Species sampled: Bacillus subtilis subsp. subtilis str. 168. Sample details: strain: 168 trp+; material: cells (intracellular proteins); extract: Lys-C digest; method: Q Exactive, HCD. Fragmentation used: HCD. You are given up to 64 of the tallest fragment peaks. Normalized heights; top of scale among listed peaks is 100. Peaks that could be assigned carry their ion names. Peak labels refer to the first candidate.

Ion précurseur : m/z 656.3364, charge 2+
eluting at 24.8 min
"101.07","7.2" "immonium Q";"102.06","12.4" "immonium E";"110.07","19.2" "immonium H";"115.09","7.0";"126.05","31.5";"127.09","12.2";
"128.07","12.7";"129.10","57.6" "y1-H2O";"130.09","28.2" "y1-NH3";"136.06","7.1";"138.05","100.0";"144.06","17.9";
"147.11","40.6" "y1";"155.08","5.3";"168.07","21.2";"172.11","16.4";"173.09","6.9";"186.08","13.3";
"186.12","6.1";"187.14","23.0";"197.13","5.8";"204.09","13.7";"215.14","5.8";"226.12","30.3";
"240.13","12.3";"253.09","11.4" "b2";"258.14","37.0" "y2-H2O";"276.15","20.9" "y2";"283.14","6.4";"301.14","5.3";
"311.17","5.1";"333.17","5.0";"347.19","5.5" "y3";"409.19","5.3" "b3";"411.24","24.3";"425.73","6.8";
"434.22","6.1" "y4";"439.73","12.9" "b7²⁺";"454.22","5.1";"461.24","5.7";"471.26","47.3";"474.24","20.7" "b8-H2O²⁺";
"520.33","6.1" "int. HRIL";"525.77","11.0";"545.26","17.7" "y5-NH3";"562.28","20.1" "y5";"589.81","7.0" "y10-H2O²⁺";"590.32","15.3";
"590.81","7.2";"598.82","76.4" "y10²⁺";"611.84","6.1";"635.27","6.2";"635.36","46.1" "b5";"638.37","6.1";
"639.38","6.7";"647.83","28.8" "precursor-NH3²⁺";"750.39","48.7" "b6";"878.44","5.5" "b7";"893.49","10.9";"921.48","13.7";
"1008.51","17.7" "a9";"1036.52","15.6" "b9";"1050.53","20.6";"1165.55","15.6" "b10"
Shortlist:
* DHRILDQSAEK: 99%
Theoretical neutral mass: 1310.6579 Da
Error: +0.3 ppm
Share of listed intensity explained: 51%
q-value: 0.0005
Protein match: Small ribosomal subunit protein uS10 (rpsJ, P21471)
Protein positions: 14-24
Protein's organism: Bacillus subtilis
Cleavage: one end was not made by the enzyme